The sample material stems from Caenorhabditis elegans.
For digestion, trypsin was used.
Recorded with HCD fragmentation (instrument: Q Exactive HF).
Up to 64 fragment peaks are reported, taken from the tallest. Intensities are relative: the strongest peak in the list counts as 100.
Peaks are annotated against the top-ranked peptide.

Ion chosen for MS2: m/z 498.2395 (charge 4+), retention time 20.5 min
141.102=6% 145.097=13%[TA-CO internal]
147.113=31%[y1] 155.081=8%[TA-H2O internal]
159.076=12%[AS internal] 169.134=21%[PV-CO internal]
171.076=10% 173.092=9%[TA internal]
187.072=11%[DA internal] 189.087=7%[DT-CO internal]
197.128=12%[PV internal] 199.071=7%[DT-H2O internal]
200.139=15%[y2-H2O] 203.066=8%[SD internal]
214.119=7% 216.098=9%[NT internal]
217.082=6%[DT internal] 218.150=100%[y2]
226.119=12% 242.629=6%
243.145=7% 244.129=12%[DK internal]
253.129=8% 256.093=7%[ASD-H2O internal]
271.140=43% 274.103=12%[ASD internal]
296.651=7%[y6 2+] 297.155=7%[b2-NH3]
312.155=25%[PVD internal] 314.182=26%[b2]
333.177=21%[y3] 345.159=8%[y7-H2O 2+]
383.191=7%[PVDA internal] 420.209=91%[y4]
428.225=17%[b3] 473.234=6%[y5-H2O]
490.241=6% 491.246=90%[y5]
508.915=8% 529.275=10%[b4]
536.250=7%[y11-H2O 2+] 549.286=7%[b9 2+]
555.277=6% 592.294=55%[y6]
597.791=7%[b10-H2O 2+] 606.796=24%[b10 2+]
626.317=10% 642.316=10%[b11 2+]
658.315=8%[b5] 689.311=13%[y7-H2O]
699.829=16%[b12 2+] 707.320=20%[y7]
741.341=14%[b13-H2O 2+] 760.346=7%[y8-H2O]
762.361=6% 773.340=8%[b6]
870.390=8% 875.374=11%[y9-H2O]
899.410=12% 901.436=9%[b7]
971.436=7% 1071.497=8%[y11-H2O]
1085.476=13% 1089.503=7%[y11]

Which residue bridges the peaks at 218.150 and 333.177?
The match is aspartate (D): gap 115.027, residue mass 115.027.

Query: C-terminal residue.
Lysine, symbol K.

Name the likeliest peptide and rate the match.
AK[GG]NTEDKPVDADTASDAK
Match confidence: 0.99

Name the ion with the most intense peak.
It is y2 at m/z 218.150: the last 2 residues (AK), charge 1+.